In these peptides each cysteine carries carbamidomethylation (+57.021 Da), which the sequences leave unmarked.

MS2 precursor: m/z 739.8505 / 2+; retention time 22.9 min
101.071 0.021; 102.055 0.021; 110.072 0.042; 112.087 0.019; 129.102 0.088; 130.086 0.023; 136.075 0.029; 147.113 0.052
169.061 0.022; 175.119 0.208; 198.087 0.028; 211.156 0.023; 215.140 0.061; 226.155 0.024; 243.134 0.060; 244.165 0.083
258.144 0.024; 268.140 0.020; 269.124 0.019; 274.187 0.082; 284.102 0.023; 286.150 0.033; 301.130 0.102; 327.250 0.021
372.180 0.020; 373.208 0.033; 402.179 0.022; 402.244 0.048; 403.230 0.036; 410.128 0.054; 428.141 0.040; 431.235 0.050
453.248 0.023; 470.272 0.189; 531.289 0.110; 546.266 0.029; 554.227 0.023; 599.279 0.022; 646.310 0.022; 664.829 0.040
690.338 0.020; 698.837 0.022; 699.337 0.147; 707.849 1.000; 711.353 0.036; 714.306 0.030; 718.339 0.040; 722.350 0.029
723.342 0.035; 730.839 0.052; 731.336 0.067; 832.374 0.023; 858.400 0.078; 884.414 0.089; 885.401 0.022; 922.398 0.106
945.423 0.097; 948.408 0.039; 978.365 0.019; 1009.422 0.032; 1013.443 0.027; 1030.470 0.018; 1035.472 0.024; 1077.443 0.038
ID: RVVDSM[+15.9949]EDEVQR (secure, 99%)
Monoisotopic mass: 1477.6831 Da
Error: +2.3 ppm
Matched intensity: 58%
Bond coverage: 6 of 11
Protein: Phenylalanine--tRNA ligase alpha subunit (FARSA, Q9Y285)
Location: 127-138
Protein's organism: Homo sapiens
Measured neutral mass: 1477.686 Da
Residues whose order the peaks leave open: R1-D4, M6-E7, V10-Q11
Fragment annotation:
707.849,p-CH4SO^2
175.119,y1
470.272,b4
531.289,y4
922.398,y7
945.423,y8-CH4SO
884.414,b8-CH4SO
858.400,y7-CH4SO
731.336,p-NH3^2
730.839,p-H2O^2
402.244,y3
948.408,b8
1077.443,b9
286.150,y2-NH3
1009.422,y8
453.248,b4-NH3
646.310,y5
102.055,imm E
327.250,a3
101.071,imm Q
112.087,imm R-NH3

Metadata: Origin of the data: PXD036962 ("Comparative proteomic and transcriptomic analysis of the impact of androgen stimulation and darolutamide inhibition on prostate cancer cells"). Origin (species): Homo sapiens. Experimental condition: strain: VCaP; material: prostate cancer cell line. The sample was digested using trypsin. Fragmentation by HCD; spectra measured on Q Exactive Plus.